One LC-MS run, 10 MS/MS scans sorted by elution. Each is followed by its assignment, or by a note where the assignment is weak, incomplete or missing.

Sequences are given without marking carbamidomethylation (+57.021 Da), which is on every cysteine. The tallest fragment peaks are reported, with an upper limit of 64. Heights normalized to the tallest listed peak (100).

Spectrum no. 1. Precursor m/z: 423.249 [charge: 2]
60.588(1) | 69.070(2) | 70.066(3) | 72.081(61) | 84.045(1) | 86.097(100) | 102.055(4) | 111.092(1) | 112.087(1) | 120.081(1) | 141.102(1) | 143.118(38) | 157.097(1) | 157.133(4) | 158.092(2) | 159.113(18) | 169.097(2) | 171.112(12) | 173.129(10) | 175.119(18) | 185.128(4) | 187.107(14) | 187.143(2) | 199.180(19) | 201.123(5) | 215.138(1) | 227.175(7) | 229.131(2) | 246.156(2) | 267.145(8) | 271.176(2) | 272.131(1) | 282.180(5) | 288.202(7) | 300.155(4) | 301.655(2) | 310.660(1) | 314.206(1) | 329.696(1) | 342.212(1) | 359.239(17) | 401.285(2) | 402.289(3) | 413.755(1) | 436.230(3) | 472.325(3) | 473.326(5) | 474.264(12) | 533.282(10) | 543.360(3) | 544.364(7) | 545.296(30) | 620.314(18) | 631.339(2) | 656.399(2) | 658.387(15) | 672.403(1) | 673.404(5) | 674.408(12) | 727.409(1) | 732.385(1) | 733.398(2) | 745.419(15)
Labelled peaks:
86.097  immonium L/I
72.081  immonium V
175.119  y1
159.113  a2
359.239  y3
658.387  y6
745.419  y7
187.107  b2
474.264  y4
173.129  int. SI-CO
282.180  b3-H2O
201.123  int. SI
300.155  int. IAD
185.128  int. IA
157.133  int. IA-CO
246.156  y2
158.092  y1-NH3
229.131  y2-NH3
169.097  b2-H2O
727.409  y7-H2O
112.087  immonium R-NH3
342.212  y3-NH3
329.696  y6++
Proposed sequence: VSIADLAR isolated at M+1
Est. probability: 0.99
Not ruled out: none
Share of listed intensity explained: 58%
Order taken from the database: I3-A4

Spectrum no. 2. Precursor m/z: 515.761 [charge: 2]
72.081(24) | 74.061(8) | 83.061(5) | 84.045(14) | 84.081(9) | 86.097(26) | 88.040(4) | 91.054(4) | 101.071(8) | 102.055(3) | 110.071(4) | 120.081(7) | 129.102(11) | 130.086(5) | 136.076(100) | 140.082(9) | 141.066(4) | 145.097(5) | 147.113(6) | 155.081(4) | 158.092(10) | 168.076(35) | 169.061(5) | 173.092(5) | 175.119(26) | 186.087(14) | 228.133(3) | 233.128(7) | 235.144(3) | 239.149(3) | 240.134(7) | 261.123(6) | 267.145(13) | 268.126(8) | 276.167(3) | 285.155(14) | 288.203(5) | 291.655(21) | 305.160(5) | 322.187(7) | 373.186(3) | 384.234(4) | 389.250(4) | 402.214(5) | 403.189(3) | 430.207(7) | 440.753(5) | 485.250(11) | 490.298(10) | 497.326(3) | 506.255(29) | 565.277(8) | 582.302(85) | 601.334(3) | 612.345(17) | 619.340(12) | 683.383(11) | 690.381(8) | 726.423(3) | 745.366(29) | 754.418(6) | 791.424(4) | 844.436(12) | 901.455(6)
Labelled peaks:
136.076  immonium Y
582.302  y4
168.076  b2-H2O
506.255  p-H2O++
745.366  y5
175.119  y1
72.081  immonium V
291.655  y4++
285.155  b3
84.045  immonium Q-NH3
186.087  b2
267.145  b3-H2O
844.436  y6
485.250  y3
158.092  a2
101.071  a1
268.126  b3-NH3
565.277  y4-NH3
120.081  immonium F
322.187  y2
233.128  int. YP-CO
430.207  b4-H2O
261.123  int. YP
901.455  y7
305.160  y2-NH3
169.061  b2-NH3
373.186  y5++
Proposed sequence: QGVYPYFR isolated at M+1
Est. probability: 0.99
Not ruled out: none
Share of listed intensity explained: 69%
Order taken from the database: none

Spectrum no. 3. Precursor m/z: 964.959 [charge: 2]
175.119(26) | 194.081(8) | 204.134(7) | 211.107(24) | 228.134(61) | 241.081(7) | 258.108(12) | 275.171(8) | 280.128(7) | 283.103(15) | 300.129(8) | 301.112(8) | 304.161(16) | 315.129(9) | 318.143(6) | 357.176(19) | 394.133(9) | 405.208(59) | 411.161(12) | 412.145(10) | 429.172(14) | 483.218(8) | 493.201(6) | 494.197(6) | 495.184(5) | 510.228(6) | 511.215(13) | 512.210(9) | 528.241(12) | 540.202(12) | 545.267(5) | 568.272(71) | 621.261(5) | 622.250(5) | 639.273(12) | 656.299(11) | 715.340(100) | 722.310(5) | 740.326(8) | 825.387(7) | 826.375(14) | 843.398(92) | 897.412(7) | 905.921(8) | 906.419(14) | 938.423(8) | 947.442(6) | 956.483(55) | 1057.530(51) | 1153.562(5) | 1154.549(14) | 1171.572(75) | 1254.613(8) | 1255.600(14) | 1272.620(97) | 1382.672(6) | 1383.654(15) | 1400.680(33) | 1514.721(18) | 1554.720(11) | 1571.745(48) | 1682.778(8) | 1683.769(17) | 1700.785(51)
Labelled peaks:
715.340  y5
1272.620  y10
843.398  y6
1171.572  y9
568.272  y4
228.134  b2
405.208  y3
956.483  y7
1057.530  y8
1700.785  y14
1571.745  y13
1400.680  y11
175.119  y1
211.107  b2-NH3
357.176  b3
1514.721  y12
1683.769  y14-NH3
304.161  y2
1383.654  y11-NH3
283.103  int. EGN-H2O
1255.600  y10-NH3
1154.549  y9-NH3
429.172  int. QEGN
826.375  y6-NH3
906.419  y15-NH3++
511.215  b5-NH3
528.241  b5
639.273  b6-NH3
258.108  int. QE
656.299  b6
1554.720  y13-NH3
315.129  int. QEG
1254.613  y10-H2O
300.129  int. GNQ
905.921  y15-H2O++
1682.778  y14-H2O
301.112  int. EGN
740.326  b7-NH3
825.387  y6-H2O
1382.672  y11-H2O
510.228  b5-H2O
1153.562  y9-H2O
Proposed sequence: VQEGNQTNTLQFYTER isolated at M+1
Est. probability: 0.99
Not ruled out: none
Share of listed intensity explained: 88%
Order taken from the database: V1-Q2

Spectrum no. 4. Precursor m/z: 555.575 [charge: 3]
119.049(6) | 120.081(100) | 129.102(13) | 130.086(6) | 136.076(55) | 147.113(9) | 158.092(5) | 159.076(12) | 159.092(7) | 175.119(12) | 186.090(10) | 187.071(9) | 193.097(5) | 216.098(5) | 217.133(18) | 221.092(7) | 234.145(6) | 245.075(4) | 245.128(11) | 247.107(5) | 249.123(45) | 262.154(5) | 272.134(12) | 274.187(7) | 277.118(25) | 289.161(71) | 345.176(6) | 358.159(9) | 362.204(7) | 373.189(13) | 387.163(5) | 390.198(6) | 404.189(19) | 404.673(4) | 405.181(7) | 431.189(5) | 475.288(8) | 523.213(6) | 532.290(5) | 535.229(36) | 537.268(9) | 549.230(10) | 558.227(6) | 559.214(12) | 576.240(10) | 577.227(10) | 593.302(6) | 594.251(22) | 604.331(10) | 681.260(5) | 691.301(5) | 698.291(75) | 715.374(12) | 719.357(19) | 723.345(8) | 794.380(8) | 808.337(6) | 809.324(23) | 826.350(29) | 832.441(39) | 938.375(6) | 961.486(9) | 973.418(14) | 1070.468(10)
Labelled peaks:
120.081  immonium F
698.291  y5
289.161  y2
136.076  immonium Y
535.229  y4
826.350  y6
809.324  y6-NH3
594.251  b6
404.189  y3
217.133  int. PF-CO
973.418  y7
373.189  int. PFQ
175.119  y1
272.134  y2-NH3
245.128  int. PF
576.240  b6-H2O
577.227  b6-NH3
1070.468  y8
221.092  b2
808.337  y6-H2O
523.213  b5
216.098  int. TN
193.097  a2
681.260  y5-NH3
158.092  y1-NH3
387.163  y3-NH3
691.301  b7
404.673  y6-H2O++
Proposed sequence: YGSTNAPFQYMDNR isolated at M+1
Est. probability: 0.99
Not ruled out: none
Share of listed intensity explained: 61%
Order taken from the database: Y1-G2, S3-N5

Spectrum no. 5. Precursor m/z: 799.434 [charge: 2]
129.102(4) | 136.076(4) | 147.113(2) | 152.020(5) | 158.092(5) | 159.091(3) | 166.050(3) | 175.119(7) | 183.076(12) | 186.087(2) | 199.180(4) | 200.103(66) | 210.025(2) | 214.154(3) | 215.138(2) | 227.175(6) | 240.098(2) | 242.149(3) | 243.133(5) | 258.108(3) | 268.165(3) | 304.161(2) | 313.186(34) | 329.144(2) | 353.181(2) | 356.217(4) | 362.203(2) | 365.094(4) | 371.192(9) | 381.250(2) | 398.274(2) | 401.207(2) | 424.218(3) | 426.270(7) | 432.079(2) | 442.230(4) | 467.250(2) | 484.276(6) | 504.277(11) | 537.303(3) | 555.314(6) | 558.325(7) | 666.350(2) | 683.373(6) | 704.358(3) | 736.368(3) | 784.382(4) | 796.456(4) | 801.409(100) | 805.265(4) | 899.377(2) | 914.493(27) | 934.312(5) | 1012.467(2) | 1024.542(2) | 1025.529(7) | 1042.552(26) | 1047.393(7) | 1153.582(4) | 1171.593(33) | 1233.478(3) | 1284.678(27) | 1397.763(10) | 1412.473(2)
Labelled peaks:
801.409  y7
200.103  b2
313.186  b3
1171.593  y10
1284.678  y11
914.493  y8
1042.552  y9
183.076  b2-NH3
504.277  y4
1397.763  y12
371.192  int. LEQ
175.119  y1
426.270  b4
1025.529  y9-NH3
484.276  int. QILE
555.314  b5
227.175  int. IL
683.373  b6
243.133  int. LE
158.092  y1-NH3
199.180  int. IL-CO
1153.582  y10-H2O
784.382  y7-NH3
796.456  b7
356.217  int. ILE
537.303  b5-H2O
258.108  int. EQ
242.149  int. QI
704.358  y6
214.154  int. QI-CO
1024.542  y9-H2O
353.181  int. LEQ-H2O
666.350  b6-NH3
398.274  a4
401.207  y7++
240.098  int. EQ-H2O
215.138  int. LE-CO
304.161  y2
Proposed sequence: AQILEQLPAESIER isolated at M+1
Est. probability: 0.99
Not ruled out: none
Share of listed intensity explained: 84%
Order taken from the database: A1-Q2, A9-E10, S11-I12

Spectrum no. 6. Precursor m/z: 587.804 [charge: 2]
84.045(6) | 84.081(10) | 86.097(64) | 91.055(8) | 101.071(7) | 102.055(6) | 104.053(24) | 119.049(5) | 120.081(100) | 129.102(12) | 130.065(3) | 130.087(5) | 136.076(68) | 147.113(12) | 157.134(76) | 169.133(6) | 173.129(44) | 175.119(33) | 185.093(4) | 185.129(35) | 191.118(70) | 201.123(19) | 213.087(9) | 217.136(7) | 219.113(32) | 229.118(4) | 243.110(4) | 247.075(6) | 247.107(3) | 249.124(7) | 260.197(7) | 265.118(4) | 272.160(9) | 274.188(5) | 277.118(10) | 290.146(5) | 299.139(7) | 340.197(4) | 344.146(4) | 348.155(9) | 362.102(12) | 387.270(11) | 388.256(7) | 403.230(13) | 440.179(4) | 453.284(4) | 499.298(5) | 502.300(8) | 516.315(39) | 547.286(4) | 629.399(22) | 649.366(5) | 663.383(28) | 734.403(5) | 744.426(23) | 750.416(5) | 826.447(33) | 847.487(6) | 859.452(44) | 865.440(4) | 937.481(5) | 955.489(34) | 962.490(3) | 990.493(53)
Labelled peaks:
120.081  immonium F
191.118  a2
136.076  immonium Y
86.097  immonium L/I
516.315  y4
955.489  y7
175.119  y1
826.447  y6
219.113  b2
663.383  y5
387.270  y3
277.118  int. FE
348.155  b3
249.124  int. FE-CO
84.045  immonium E-H2O
102.055  immonium E
274.188  y2
937.481  y7-H2O
440.179  int. FEY
Proposed sequence: AFEYFELVR isolated at M+1
Est. probability: 0.99
Not ruled out: none
Share of listed intensity explained: 50%
Order taken from the database: A1-F2

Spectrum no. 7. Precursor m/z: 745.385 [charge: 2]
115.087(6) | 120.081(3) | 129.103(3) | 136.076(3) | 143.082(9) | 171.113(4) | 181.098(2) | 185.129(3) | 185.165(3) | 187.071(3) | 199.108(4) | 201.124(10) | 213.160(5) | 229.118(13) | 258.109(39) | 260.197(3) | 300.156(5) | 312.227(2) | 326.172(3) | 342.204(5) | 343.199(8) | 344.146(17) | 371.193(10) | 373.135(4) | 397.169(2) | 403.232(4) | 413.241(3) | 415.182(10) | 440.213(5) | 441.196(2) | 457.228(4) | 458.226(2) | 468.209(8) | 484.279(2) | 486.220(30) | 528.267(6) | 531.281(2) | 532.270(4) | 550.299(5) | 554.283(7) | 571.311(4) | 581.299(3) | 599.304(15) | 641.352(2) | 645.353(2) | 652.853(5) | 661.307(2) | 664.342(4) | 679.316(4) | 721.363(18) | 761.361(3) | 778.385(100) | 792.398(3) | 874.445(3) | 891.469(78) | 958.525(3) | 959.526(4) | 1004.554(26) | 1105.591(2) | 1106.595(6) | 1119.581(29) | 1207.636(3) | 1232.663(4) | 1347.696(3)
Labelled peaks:
778.385  y7
891.469  y8
258.109  b3
486.220  b5
1119.581  y10
1004.554  y9
721.363  y6
344.146  int. DLD
599.304  b6
229.118  y2-H2O
415.182  int. ADLD
371.193  b4
143.082  b2
343.199  a4
468.209  b5-H2O
115.087  a2
300.156  int. ADL
342.204  int. LDI
550.299  y4
1232.663  y11
664.342  y5
171.113  int. LG
457.228  int. DLDI
403.232  y3
571.311  a6
120.081  immonium F
761.361  y7-NH3
1347.696  y12
874.445  y8-NH3
581.299  b6-H2O
187.071  int. AD
458.226  a5
Proposed sequence: AADLDILGGNFREV
Est. probability: 0.99
Not ruled out: none
Share of listed intensity explained: 80%
Peptide ends: one end was not made by the enzyme
Order taken from the database: R12-V14

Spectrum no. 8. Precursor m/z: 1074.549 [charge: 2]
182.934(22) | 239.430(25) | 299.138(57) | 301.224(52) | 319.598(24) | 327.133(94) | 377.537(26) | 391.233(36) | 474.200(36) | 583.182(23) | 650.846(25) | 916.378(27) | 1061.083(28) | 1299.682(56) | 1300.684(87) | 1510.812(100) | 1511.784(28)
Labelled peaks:
1510.812  y14
327.133  b2
1300.684  y12
299.138  a2
474.200  b3
650.846  y12++
Proposed sequence: YYFYPIPTNDINLN(+0.98)GTIK isolated at M+1
Est. probability: 0.35
Not ruled out: YYFYPIPTNDIN(+0.98)LNGTIK isolated at M+1 (prob. 0.10); YYFYPIPTN(+0.98)DINLNGTIK isolated at M+1 (prob. 0.10)

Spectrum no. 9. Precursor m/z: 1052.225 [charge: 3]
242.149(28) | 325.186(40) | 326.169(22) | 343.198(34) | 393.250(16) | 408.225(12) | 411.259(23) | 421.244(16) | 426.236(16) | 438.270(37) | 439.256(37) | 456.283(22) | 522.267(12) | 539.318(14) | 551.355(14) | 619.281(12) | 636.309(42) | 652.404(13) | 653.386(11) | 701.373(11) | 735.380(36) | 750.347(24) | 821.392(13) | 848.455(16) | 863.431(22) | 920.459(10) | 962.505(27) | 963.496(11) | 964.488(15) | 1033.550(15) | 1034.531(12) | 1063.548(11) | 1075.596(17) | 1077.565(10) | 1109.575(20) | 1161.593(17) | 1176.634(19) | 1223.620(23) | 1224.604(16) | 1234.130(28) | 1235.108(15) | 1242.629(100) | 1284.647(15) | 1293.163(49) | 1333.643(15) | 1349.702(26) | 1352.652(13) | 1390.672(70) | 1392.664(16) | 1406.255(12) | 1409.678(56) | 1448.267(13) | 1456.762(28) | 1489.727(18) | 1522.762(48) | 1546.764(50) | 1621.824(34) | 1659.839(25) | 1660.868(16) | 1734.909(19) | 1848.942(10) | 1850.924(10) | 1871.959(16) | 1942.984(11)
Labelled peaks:
1242.629  y24++
1409.678  y13
1293.163  y25++
1522.762  y14
636.309  y5
325.186  b3-H2O
438.270  b4-H2O
439.256  b4-NH3
735.380  y6
1621.824  y15
343.198  b3
242.149  b2
1234.130  y24-NH3++
1456.762  y28++
1349.702  y26++
1223.620  y11
326.169  b3-NH3
456.283  b4
1109.575  y10
1734.909  y16
848.455  y7
1871.959  y17
1392.664  y13-NH3
1284.647  y25-NH3++
551.355  b5-H2O
1352.652  y12
1448.267  y28-NH3++
652.404  b6-H2O
522.267  y4
408.225  y3
619.281  y5-NH3
1406.255  y27++
963.496  y18-NH3++
653.386  b6-NH3
1942.984  y18
701.373  b14-H2O++
Proposed sequence: QITILTPANSTAAHLVLGENGGFIVNNNFK isolated at M+1
Est. probability: 0.99
Not ruled out: none
Share of listed intensity explained: 63%
Order taken from the database: Q1-I2, P7-A12, G21-F23, N28-K30

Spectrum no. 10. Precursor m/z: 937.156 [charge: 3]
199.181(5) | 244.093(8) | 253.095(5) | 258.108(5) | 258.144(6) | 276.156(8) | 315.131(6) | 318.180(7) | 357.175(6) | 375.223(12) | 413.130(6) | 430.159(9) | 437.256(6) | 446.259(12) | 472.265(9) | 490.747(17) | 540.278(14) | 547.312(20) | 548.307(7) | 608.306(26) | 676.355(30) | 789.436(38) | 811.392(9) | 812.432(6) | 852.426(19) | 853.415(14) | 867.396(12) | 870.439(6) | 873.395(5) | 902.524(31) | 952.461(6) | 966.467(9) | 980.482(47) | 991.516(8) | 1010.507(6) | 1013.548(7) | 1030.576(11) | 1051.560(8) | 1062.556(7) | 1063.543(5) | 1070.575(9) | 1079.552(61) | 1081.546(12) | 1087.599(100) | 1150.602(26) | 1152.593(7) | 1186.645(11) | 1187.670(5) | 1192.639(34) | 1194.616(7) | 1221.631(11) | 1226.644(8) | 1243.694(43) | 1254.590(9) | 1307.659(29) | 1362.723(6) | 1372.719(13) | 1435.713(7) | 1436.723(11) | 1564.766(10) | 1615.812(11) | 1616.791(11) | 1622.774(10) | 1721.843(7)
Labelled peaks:
1087.599  y10
1079.552  b9
980.482  b8
1243.694  y12
789.436  y7
1192.639  b10
902.524  y8
676.355  y6
1307.659  b11
608.306  b5
547.312  y5
852.426  b7
490.747  b8++
540.278  b9++
1372.719  y13
446.259  y4
375.223  y3
1030.576  y9
1186.645  y11
1615.812  y15
1436.723  b12 13C
1564.766  b13
811.392  b14++
1070.575  y10-NH3
430.159  int. DQEG
276.156  y2
244.093  int. DQ
1226.644  y22++
1051.560  a9
1013.548  y9-NH3
1435.713  b12
357.175  int. LDQ
315.131  int. QEG
258.144  y2-H2O
199.181  a2
258.108  int. QE
253.095  int. HD
Proposed sequence: ILEHDPFQVLDQEGVGQLIETAVEK isolated at M+2
Est. probability: 0.99
Not ruled out: none
Share of listed intensity explained: 75%
Order taken from the database: I1-E3, H4-D5, P6-F7, E24-K25

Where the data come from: Sample organism: Segatella baroniae B14. Sample details: strain: B14; material: cells; medium: M2-B. The enzyme used for digestion was trypsin. Fragmentation was carried out by HCD, with Q Exactive HF as the instrument.